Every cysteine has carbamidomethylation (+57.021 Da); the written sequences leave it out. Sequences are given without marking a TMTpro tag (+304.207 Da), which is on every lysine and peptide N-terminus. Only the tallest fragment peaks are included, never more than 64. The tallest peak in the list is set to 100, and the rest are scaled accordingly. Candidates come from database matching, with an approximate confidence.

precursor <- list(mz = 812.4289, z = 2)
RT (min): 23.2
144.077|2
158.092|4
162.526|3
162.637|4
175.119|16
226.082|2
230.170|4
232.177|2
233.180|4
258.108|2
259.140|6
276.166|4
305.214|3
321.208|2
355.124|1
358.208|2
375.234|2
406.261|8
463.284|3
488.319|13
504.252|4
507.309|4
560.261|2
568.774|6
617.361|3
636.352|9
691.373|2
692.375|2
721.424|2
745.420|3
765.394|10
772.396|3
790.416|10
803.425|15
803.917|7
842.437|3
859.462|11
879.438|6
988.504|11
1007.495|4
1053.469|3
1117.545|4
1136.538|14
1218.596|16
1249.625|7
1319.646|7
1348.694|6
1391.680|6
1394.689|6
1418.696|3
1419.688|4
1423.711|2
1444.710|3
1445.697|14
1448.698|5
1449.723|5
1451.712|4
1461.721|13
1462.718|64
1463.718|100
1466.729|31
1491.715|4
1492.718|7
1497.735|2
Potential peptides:
1) TTEENQELVTR (high, 99%)
Modified residues: only the fixed ones | Calculated mass: 1622.8436 Da | Precursor mass error: -0.2 ppm | Intensity explained: 36% | Cleavages seen: 10 of 10 | Source protein: Autophagy-related protein 16-1 (Atg16l1, Q8C0J2) | Protein positions: 183-193 | Species: Mus musculus
Fragment assignments:
158.092 → y1-NH3
175.119 → y1
259.140 → y2-NH3
276.166 → y2
305.214 → cleaved tag
358.208 → y3-NH3
375.234 → y3
406.261 → b1
488.319 → y4
507.309 → b2
617.361 → y5
636.352 → b3
745.420 → y6
765.394 → b4
803.425 → parent-H2O++
803.917 → parent-NH3++
842.437 → y7-NH3
859.462 → y7
879.438 → b5
988.504 → y8
1007.495 → b6
1117.545 → y9
1136.538 → b7
1218.596 → y10
1249.625 → b8
1348.694 → b9

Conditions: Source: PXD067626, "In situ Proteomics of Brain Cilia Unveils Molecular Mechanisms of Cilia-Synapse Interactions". The analysed material came from Mus musculus. Recorded for this sample: extract: streptavidin-enriched biotinylated proteins; fraction: fraction 1. The proteins underwent trypsin digestion. Acquired with HCD fragmentation.